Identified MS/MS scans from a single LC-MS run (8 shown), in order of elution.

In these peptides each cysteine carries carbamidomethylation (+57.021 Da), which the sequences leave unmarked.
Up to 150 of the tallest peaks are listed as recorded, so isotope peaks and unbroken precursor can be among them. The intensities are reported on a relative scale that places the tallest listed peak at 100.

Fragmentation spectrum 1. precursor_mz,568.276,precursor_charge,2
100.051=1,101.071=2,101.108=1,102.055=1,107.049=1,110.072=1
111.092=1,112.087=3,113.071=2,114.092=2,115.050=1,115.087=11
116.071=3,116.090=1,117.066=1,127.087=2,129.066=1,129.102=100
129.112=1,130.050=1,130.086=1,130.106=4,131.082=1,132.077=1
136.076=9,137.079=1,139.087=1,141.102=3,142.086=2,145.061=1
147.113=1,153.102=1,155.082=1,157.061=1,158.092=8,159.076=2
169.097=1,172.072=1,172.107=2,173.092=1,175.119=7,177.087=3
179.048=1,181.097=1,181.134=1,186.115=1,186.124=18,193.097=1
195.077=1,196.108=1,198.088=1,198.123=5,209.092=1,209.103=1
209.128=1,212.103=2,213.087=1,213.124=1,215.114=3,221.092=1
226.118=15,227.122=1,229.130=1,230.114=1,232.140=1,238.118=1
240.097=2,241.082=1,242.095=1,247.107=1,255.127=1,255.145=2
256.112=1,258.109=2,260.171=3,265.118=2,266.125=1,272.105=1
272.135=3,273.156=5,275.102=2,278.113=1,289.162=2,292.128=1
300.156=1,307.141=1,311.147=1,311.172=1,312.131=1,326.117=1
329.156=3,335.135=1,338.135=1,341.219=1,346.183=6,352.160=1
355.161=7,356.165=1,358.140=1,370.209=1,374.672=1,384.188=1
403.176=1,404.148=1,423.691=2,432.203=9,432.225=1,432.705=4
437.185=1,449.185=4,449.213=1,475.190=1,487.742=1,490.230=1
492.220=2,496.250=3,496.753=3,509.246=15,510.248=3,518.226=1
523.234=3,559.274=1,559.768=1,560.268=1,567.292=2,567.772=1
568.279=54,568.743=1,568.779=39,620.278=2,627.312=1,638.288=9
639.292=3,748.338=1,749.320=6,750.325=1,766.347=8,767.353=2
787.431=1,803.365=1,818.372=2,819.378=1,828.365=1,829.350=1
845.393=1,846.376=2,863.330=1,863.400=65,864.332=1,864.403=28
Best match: SGKPQEYGGGR - 0.99
Mods: none | Explained intensity: 65% | Backbone bonds with an ion: 9 of 10 | Species: Brugia malayi | Observed mass: 1134.537 Da
Peaks accounted for: y8 (863.400); precursor++ (568.279); precursor++ 13C (568.779); y8 13C (864.403); internal GK (186.124); internal PQ (226.118); y5 (509.246); y8++ (432.203); y6 (638.288); imm Y (136.076); y1-NH3 (158.092); y7 (766.347); internal PQE (355.161); y1 (175.119); y4 (346.183); y7-NH3 (749.320); internal PQ-CO (198.123); b3 (273.156); y8++ 13C (432.705); y4-NH3 (329.156); y2-NH3 (215.114); y9++ (496.250); y3-NH3 (272.135); y6 13C (639.292); y9++ 13C (496.753); imm R-NH3 (112.087); y5 13C (510.248); internal QE (258.109); y5-NH3 (492.220); internal QE-H2O (240.097); y7 13C (767.353); b3-H2O (255.145); y3 (289.162); imm Q (101.071); y8-NH3 (846.376); y8-NH3++ (423.691); y6-H2O (620.278); y7-H2O++ (374.672); internal PQEY (518.226); y7-H2O (748.338); y7-NH3 13C (750.325); y5++ (255.127); y2 (232.140); internal QE-CO (230.114); imm E (102.055); b4 (370.209); imm Y 13C (137.079); precursor-NH3++ (559.768); internal YGGG (335.135); internal YG (221.092); imm K (101.108); a2 (117.066); internal PQE 13C (356.165); internal GG (115.050); internal YGG (278.113); y9-NH3++ (487.742); b6 (627.312); internal YG-CO (193.097); precursor-NH3++ 13C (560.268); y8-H2O (845.393); imm R (129.112); b2 (145.061); precursor-H2O++ (559.274); internal PQ 13C (227.122); internal GGG (172.072)

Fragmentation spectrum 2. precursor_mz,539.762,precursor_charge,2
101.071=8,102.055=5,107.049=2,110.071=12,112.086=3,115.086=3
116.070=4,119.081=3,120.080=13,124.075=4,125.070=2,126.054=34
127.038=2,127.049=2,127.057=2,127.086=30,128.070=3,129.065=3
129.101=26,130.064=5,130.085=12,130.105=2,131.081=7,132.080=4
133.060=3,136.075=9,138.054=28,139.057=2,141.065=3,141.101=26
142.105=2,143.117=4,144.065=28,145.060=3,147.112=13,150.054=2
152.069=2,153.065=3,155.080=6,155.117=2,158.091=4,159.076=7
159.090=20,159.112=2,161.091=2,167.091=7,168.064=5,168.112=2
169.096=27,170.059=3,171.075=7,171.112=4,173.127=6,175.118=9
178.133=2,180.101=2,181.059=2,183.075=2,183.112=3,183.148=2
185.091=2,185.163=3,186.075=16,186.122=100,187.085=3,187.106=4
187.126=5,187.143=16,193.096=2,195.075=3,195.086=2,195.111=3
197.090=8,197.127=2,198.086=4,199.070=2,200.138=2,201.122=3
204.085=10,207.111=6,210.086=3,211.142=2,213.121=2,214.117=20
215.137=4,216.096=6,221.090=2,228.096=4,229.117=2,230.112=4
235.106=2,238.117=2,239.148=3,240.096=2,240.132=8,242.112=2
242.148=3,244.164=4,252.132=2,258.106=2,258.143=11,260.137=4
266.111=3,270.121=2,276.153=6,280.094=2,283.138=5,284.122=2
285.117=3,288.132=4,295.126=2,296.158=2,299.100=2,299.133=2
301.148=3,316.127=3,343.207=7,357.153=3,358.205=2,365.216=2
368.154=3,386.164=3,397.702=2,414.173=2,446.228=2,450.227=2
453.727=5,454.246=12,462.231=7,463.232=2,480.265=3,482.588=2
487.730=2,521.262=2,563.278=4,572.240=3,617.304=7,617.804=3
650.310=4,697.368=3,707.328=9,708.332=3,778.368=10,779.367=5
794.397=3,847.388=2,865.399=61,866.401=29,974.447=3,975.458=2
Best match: NVSAGSTWEK - 0.99
Mods: none | Explained intensity: 39% | Backbone bonds with an ion: 8 of 9 | Species: Brugia malayi | Observed mass: 1077.509 Da
Peaks accounted for: a2 (186.122); y8 (865.399); y8 13C (866.401); y1-H2O (129.101); imm W (159.090); b2 (214.117); y1 (147.112); y1-NH3 (130.085); y2-H2O (258.143); y7 (778.368); y6 (707.328); b2-NH3 (197.090); y3 (462.231); internal SAG (216.096); y2 (276.153); a2 13C (187.126); imm E (102.055); y7 13C (779.367); b3-H2O (283.138); internal SAG-H2O (198.086); y4 (563.278); y5 (650.310); y6 13C (708.332); b3 (301.148); b3-NH3 (284.122); y8-H2O (847.388); y3 13C (463.232); y1-H2O 13C (130.105)

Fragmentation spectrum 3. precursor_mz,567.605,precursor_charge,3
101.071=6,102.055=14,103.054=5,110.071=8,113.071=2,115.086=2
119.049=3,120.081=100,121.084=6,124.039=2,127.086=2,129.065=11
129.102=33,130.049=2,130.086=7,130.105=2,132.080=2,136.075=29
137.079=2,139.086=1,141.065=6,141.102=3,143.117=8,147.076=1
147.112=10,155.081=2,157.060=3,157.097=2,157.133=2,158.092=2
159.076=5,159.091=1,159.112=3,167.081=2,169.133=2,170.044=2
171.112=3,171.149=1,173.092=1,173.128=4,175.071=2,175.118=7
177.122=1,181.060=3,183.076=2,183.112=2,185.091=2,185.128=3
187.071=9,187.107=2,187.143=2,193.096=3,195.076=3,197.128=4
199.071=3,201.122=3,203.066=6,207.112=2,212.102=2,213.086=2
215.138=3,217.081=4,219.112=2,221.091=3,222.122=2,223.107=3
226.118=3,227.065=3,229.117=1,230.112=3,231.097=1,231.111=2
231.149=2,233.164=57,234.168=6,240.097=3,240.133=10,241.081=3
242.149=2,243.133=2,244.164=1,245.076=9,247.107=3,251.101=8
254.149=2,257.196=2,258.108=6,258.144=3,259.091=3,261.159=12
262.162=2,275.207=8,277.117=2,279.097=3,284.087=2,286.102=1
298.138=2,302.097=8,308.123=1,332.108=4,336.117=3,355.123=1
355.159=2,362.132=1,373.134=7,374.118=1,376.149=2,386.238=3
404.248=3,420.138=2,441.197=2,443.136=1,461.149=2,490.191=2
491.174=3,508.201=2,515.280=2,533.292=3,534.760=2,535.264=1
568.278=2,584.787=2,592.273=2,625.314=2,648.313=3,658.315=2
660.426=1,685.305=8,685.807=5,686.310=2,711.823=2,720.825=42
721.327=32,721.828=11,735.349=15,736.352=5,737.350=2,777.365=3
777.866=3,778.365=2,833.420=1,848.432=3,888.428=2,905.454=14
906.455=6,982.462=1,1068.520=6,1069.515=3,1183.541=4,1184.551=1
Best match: FIAGEDYGISDEEKK - 0.99
Mods: none | Explained intensity: 79% | Backbone bonds with an ion: 13 of 14 | Species: Brugia malayi | Observed mass: 1699.793 Da
Peaks accounted for: imm F (120.081); a2 (233.164); y13++ (720.825); y1-H2O (129.102); y13++ 13C (721.327); imm Y (136.075); y6 (735.349); imm E (102.055); y8 (905.454); b2 (261.159); internal AG (129.065); y13++ 13C2 (721.828); y1 (147.112); internal ED (245.076); internal GE (187.071); internal GED (302.097); internal DY-CO (251.101); y12++ (685.305); internal GI-CO (143.117); y2 (275.207); y1-NH3 (130.086); internal AGED (373.134); imm F 13C (121.084); internal SD (203.066); internal AGE (258.108); a2 13C (234.168); y9 (1068.520); y8 13C (906.455); internal AG-CO (101.071); y12++ 13C (685.807); y6 13C (736.352); internal GE-CO (159.076); internal SDE (332.108); internal IS-CO (173.128); internal ED-CO (217.081); y10 (1183.541); internal IA (185.128); internal DY (279.097); internal YG-CO (193.096); internal ED-H2O (227.065); internal EE-H2O (241.081); internal IS (201.122); y14++ (777.365); y3 (404.248); internal AGE-H2O (240.097); internal DYG (336.117); y7 (848.432); y4-H2O++ (258.144); internal EE (259.091); y14++ 13C (777.866); y9 13C (1069.515); y5 (648.313); y4 (533.292); internal GI (171.112); y3-H2O (386.238); internal YG (221.091); y6 13C2 (737.350); y4-H2O (515.280); internal SDEE (461.149); internal IS-H2O (183.112); internal SD-CO (175.071); y9++ (534.760); internal IAG (242.149); internal GED-H2O (284.087); y8-NH3 (888.428); y13-H2O++ (711.823); y2-H2O (257.196); y10++ (592.273); b2 13C (262.162); internal IA-CO (157.133); y1-H2O 13C (130.105); imm Y 13C (137.079); y14++ 13C2 (778.365); y12++ 13C2 (686.310); internal EE-CO (231.097); y9++ 13C (535.264); internal DEE (374.118); y10 13C (1184.551)

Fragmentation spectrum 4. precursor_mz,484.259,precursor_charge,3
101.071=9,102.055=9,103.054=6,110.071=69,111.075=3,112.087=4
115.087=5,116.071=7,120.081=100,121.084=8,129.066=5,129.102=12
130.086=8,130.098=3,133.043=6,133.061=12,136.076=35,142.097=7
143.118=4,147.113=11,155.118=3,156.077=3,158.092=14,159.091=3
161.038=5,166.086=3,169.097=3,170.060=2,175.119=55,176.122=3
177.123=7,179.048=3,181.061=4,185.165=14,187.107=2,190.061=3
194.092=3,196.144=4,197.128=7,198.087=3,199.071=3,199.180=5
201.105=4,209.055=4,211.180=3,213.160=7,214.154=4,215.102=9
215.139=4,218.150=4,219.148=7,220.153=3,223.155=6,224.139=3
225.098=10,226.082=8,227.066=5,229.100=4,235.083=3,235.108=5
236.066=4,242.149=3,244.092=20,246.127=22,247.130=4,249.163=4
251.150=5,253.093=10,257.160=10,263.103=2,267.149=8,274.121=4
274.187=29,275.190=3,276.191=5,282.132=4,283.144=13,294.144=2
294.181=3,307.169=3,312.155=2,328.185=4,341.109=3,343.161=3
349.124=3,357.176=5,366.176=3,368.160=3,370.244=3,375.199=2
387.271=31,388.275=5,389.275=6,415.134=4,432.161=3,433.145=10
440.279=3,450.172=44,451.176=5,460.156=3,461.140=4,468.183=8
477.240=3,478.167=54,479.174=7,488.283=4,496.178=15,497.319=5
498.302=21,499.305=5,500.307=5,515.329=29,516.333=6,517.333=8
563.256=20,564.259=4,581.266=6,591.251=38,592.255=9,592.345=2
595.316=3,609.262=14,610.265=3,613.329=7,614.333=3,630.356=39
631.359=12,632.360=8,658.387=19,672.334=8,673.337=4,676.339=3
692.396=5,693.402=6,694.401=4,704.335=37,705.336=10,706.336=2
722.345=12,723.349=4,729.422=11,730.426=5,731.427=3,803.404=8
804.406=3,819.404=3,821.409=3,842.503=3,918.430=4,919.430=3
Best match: ENDHILVDQLVR - 0.99
Mods: none | Explained intensity: 56% | Backbone bonds with an ion: 9 of 11 | Observed mass: 1449.755 Da
Peaks accounted for: imm H (110.071); y1 (175.119); b4-H2O (478.167); y5 (630.356); b5-H2O (591.251); b6-H2O (704.335); y3 (387.271); y2 (274.187); y4 (515.329); y4-NH3 (498.302); b2 (244.092); b4 (496.178); internal LV-CO (185.165); y1-NH3 (158.092); b5 (609.262); b6 (722.345); y5 13C (631.359); y6 (729.422); b6-H2O 13C (705.336); internal DH (253.093); y2-NH3 (257.160); internal DH-CO (225.098); b5-H2O 13C (592.255); a1 (102.055); imm Q (101.071); internal VD (215.102); b7-H2O (803.404); y5 13C2 (632.360); a4 (468.183); b2-H2O (226.082); y5-NH3 (613.329); b4-H2O 13C (479.174); internal LV (213.160); a5 (581.266); y4 13C (516.333); internal HI-CO (223.155); b2-NH3 (227.066); y6 13C (730.426); y3 13C (388.275); y4-NH3 13C (499.305); y4-H2O (497.319); internal HI (251.150); internal DQL (357.176); imm R-NH3 (112.087); b8-H2O (918.430); internal QL-CO (214.154); b6 13C (723.349); internal LVD (328.185); internal QL (242.149); internal DHI (366.176); y5-NH3++ (307.169); b3-H2O (341.109); imm H 13C (111.075); y7 (842.503); b7-H2O 13C (804.406); b7 (821.409); y3-NH3 (370.244); y1 13C (176.122); y5-NH3 13C (614.333); b5 13C (610.265); y2 13C (275.190); internal VDQ (343.161); y6 13C2 (731.427); b8-H2O 13C (919.430); b6-H2O 13C2 (706.336); internal VD-CO (187.107)

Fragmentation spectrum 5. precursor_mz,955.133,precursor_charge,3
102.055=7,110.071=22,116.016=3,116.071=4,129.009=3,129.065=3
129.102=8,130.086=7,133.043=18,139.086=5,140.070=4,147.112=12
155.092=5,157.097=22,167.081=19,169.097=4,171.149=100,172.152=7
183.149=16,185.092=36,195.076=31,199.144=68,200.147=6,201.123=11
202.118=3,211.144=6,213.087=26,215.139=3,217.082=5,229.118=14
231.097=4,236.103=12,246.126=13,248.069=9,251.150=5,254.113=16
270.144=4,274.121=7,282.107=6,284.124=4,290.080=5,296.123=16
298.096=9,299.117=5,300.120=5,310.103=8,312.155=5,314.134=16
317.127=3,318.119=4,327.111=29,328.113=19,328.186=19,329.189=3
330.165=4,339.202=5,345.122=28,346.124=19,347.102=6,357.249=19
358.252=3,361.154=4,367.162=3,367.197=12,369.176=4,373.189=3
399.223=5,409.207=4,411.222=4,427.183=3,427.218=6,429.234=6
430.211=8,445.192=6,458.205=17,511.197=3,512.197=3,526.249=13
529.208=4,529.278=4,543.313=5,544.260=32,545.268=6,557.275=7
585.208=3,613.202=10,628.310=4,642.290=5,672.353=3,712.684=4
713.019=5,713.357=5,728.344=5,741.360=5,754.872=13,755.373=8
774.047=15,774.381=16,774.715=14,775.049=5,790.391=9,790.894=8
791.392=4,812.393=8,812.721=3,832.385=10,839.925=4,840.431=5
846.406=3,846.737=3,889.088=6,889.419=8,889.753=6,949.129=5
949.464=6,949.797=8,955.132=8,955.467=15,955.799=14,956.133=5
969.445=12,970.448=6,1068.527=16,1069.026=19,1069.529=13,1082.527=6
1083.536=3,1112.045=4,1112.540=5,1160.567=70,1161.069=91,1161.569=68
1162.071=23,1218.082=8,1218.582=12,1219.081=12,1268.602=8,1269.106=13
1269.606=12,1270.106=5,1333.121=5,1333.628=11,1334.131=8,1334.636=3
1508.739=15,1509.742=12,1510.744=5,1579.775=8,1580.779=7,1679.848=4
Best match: VVETDPSPSCIVAPDTIIHCEGEPIK - 0.99
Mods: only the fixed ones | Explained intensity: 84% | Backbone bonds with an ion: 16 of 25 | Species: Brugia malayi | Observed mass: 2862.377 Da
Peaks accounted for: a2 (171.149); y21++ 13C (1161.069); y21++ (1160.567); y21++ 13C2 (1161.569); b2 (199.144); internal PS (185.092); b5 (544.260); internal PSC-H2O (327.111); internal PSC (345.122); internal DP (213.087); y21++ 13C3 (1162.071); internal PS-CO (157.097); imm H (110.071); y19++ 13C (1069.026); internal ETD-H2O (328.113); internal PS-H2O (167.081); y3 (357.249); b3 (328.186); internal ETD (346.124); imm C(cam) (133.043); internal PSCI (458.205); internal PI-CO (183.149); internal TDP (314.134); internal TDP-H2O (296.123); y19++ (1068.527); precursor+++ 13C (955.467); y13 (1508.739); precursor+++ 13C2 (955.799); internal VE (229.118); y23++ 13C (1269.106); b5-H2O (526.249); y19++ 13C2 (1069.529); y13++ (754.872); internal CI-CO (246.126); y23++ 13C2 (1269.606); y13 13C (1509.742); y22++ 13C (1218.582); y8 (969.445); y1 (147.112); y22++ 13C2 (1219.081); internal VE-CO (201.123); y24++ 13C (1333.628); y7 (832.385); y14++ (790.391); internal SC (248.069); internal HC (298.096); y24+++ 13C (889.419); y14 (1579.775); precursor-H2O+++ 13C2 (949.797); y13++ 13C (755.373); y1-H2O (129.102); y22++ (1218.082); y24++ 13C2 (1334.131); y14++ 13C (790.894); precursor+++ (955.132); y23++ (1268.602); internal CI (274.121); imm E (102.055); internal PSCIV (557.275); y1-NH3 (130.086); a2 13C (172.152); y14 13C (1580.779); internal DPS-H2O (282.107); internal PDTI (427.218); y9 (1082.527); b5 13C (545.268); y24+++ 13C2 (889.753); internal VETD (445.192); internal CEG (347.102); internal PI (211.144); y8 13C (970.448); y24+++ (889.088); precursor-H2O+++ 13C (949.464); b4 (429.234); b2 13C (200.147); internal IH (251.150); internal VET-H2O (312.155); y13 13C2 (1510.744); internal CE (290.080); y20++ 13C (1112.540); y15++ 13C (840.431); internal PSPSCI (642.290); internal TD (217.082); y5 (543.313); precursor+++ 13C3 (956.133); internal DPS (300.120); precursor-H2O+++ (949.129); y23++ 13C3 (1270.106); y24++ (1333.121); b7 (728.344); internal PSPS (369.176); y15++ (839.925); internal AP (169.097); internal APD (284.124); internal PSPSC (529.208); y20++ (1112.045); y14++ 13C2 (791.392); internal PSCIVA (628.310); b4-H2O (411.222); internal SCI (361.154); internal VET (330.165); internal ET (231.097); y6 (672.353); y24++ 13C3 (1334.636); b3 13C (329.189); internal CIV (373.189); y3 13C (358.252); y9 13C (1083.536); internal TI (215.139)

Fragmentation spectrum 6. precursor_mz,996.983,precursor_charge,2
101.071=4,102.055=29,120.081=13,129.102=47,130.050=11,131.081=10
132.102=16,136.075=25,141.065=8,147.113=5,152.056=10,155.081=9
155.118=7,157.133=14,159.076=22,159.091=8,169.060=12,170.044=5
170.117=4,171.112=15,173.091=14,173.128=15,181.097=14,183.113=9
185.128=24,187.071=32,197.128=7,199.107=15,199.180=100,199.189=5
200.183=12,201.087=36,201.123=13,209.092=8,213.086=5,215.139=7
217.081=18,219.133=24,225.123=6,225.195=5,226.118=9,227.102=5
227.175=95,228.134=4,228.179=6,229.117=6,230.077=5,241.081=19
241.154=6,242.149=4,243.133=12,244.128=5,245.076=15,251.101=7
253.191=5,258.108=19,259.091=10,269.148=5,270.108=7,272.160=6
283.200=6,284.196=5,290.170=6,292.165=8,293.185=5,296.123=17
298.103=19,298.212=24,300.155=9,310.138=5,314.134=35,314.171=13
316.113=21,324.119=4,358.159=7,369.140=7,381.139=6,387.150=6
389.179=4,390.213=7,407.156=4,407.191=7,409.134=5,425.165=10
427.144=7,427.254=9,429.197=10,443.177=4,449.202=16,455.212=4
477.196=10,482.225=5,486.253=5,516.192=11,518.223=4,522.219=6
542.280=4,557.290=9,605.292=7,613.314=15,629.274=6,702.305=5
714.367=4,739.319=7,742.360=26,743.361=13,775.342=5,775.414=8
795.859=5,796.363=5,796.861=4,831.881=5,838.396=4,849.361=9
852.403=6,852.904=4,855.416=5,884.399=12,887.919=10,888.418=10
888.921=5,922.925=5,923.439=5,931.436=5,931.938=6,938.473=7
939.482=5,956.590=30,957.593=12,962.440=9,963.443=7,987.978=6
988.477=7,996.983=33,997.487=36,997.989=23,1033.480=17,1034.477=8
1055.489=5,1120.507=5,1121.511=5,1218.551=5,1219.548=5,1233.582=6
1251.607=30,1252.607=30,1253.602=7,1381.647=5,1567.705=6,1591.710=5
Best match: LLAEGEEPTDYKDELASL - 0.99
Mods: none | Explained intensity: 51% | Backbone bonds with an ion: 11 of 17 | Species: Brugia malayi | Observed mass: 1991.951 Da
Peaks accounted for: a2 (199.180); b2 (227.175); precursor++ 13C (997.487); internal PTD (314.134); precursor++ (996.983); y11 (1251.607); y11 13C (1252.607); imm E (102.055); b7 (742.360); imm Y (136.075); b3 (298.212); y2 (219.133); precursor++ 13C2 (997.989); internal EGE (316.113); internal AEG (258.108); internal EGE-H2O (298.103); internal PTD-H2O (296.123); y1 (132.102); b6 (613.314); internal LAE (314.171); y2-H2O (201.123); b7 13C (743.361); a2 13C (200.183); b16++ (887.919); b16++ 13C (888.418); internal PTDY (477.196); internal DELA (429.197); b4 (427.254); y7 (775.414); precursor-H2O++ 13C (988.477); internal DEL (358.159); y8 (938.473); internal PTDYK (605.292); y11 13C2 (1253.602); internal DYK (407.191); y3-H2O (272.160); b15++ (852.403); y3 (290.170); b2 13C (228.179); internal AEGE (387.150); internal DYKD (522.219); b17++ 13C (931.938); precursor-H2O++ (987.978); y8 13C (939.482); b17-NH3++ (922.925); b14++ (795.859); internal KDEL (486.253); b17++ (931.436); b10 (1055.489); b11 (1218.551); b14++ 13C (796.363); b11 13C (1219.548); b16++ 13C2 (888.921); y14-NH3++ (775.342); b15++ 13C (852.904); internal EPTD (443.177); a7 (714.367); b14++ 13C2 (796.861)

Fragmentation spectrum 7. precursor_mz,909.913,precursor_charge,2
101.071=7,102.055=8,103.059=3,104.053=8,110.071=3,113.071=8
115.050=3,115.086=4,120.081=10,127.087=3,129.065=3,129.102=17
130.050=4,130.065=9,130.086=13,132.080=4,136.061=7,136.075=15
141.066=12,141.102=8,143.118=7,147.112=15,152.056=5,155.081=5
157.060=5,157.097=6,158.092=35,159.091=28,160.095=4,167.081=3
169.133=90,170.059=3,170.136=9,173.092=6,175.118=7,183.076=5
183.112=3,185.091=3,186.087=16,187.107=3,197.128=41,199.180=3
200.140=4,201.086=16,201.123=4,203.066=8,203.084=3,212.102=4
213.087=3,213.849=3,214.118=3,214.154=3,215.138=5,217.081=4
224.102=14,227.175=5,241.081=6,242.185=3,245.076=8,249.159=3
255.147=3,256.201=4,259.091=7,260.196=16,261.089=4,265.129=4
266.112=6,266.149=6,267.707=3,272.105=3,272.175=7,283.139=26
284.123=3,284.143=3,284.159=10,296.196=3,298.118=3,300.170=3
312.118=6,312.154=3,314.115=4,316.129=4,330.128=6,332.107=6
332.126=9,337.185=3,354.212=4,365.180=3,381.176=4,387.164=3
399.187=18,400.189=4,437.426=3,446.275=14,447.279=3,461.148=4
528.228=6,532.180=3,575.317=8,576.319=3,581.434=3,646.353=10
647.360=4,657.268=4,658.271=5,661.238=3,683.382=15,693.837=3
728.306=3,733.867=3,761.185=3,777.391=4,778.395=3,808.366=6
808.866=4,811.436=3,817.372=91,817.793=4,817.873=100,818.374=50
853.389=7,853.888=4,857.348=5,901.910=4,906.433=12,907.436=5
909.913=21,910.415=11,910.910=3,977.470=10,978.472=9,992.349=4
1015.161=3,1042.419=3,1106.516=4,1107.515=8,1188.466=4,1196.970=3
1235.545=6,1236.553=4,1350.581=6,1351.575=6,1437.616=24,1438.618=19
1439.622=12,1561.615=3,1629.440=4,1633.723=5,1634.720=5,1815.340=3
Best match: NAPVSDEEAEMAEWLK - 0.99
Mods: none | Explained intensity: 57% | Backbone bonds with an ion: 13 of 15 | Species: Brugia malayi | Observed mass: 1817.811 Da
Peaks accounted for: y14++ 13C (817.873); y14++ (817.372); y14++ 13C2 (818.374); a2 (158.092); imm W (159.091); b3 (283.139); y12 (1437.616); precursor++ (909.913); y12 13C (1438.618); internal PVSD (399.187); y1-H2O (129.102); y2 (260.196); b2 (186.087); y1 (147.112); y3 (446.275); y1-NH3 (130.086); y7 (906.433); y12 13C2 (1439.622); precursor++ 13C (910.415); internal PVS (284.159); y8 (977.470); y5 (646.353); internal AEM (332.126); y8 13C (978.472); imm E (102.055); imm M (104.053); y4 (575.317); internal SDE (332.107); b3-NH3 (266.112); internal EEA (330.128); internal EEA-H2O (312.118); internal PVS-H2O (266.149); y11 13C (1351.575); y14-H2O++ (808.366); internal PVSDE (528.228); y11 (1350.581); y14 (1633.723); y7 13C (907.436); y14 13C (1634.720); y6 (777.391); y14-H2O++ 13C (808.866); internal SDEE (461.148); b3-H2O (265.129); internal PVSDEE (657.268); y5 13C (647.360); internal PVSD 13C (400.189); imm W 13C (160.095); y9 (1106.516); internal AEM-H2O (314.115); b10 (1042.419); y4 13C (576.319); precursor++ 13C2 (910.910); y2-H2O (242.185); y6 13C (778.395); internal AEW (387.164); y3 13C (447.279); a3 (255.147); b3 13C (284.143); b4-NH3 (365.180)

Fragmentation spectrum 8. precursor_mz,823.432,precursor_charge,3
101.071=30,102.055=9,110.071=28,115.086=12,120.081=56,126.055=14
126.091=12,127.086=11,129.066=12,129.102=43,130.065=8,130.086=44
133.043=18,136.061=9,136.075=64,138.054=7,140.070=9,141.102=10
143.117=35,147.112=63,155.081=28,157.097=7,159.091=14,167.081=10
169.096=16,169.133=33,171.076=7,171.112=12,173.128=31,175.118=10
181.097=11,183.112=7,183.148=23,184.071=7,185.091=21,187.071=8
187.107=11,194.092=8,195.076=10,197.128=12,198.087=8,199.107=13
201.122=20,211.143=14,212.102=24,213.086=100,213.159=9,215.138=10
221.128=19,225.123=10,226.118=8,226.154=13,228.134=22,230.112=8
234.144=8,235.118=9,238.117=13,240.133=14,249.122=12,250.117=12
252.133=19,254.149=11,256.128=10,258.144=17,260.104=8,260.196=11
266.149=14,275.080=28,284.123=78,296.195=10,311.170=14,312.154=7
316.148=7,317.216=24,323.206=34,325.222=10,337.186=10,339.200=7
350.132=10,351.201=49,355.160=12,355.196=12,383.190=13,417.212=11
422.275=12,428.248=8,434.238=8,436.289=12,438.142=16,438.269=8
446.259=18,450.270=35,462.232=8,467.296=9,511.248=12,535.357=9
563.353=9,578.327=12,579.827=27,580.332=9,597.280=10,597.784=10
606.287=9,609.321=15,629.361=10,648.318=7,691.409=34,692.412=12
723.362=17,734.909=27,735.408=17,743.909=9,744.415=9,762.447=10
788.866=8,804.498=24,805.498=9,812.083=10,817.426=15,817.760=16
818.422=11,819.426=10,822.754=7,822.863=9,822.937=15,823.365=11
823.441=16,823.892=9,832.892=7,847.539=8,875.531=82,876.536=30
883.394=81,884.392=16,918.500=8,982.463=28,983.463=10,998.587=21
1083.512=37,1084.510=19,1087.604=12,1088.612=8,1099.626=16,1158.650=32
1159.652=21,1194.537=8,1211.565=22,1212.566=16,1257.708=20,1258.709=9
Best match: LPGPVVQIAPDAVQTVCNYEGIK - 0.99
Mods: only the fixed ones | Explained intensity: 50% | Backbone bonds with an ion: 17 of 22 | Species: Brugia malayi | Observed mass: 2467.274 Da
Peaks accounted for: b9 (875.531); y7 (883.394); internal APD (284.123); imm Y (136.075); y1 (147.112); internal PGPV (351.201); y1-NH3 (130.086); y1-H2O (129.102); y9 (1083.512); internal PGPVV (450.270); b7 (691.409); b12 (1158.650); imm Q (101.071); b9 13C (876.536); y8 (982.463); y3 (317.216); b8 (804.498); a2 (183.148); y10 (1211.565); b12 13C (1159.652); b13 (1257.708); y9 13C (1084.510); internal PGP (252.133); imm C(cam) (133.043); y4 (446.259); y6 (723.362); y10 13C (1212.566); internal CNY (438.142); precursor-H2O+++ 13C (817.760); y7 13C (884.392); precursor-H2O+++ (817.426); y5 (609.321); b2 (211.143); internal PDAV (383.190); internal APDA (355.160); b11 (1087.604); b7 13C (692.412); internal PDAVQ (511.248); internal PGPVVQ (578.327); internal GPV (254.149); y2 (260.196); y10-H2O++ 13C (597.784); internal PVV (296.195); y8 13C (983.463); internal YEG (350.132); y10-H2O++ (597.280); b6 (563.353); b8 13C (805.498); y10++ (606.287); a6 (535.357); b13 13C (1258.709); imm E (102.055); y14-NH3++ (788.866); y10-NH3 (1194.537); b11 13C (1088.612); y4-H2O (428.248); a9 (847.539); y15++ (832.892)

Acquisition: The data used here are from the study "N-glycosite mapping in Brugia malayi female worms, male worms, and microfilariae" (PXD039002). Taxonomy: Brugia malayi. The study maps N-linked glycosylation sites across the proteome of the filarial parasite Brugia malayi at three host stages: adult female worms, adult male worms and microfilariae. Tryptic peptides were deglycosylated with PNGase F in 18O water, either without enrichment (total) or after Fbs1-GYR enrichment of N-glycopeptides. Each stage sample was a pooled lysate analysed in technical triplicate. Sample conditions: material: microfilariae; time: microfilariae; treatment: PNGase F deglycosylation in 18O water; extract: total tryptic peptides (no enrichment). For digestion, trypsin was used. Mass spectrometer Q Exactive, fragmentation HCD.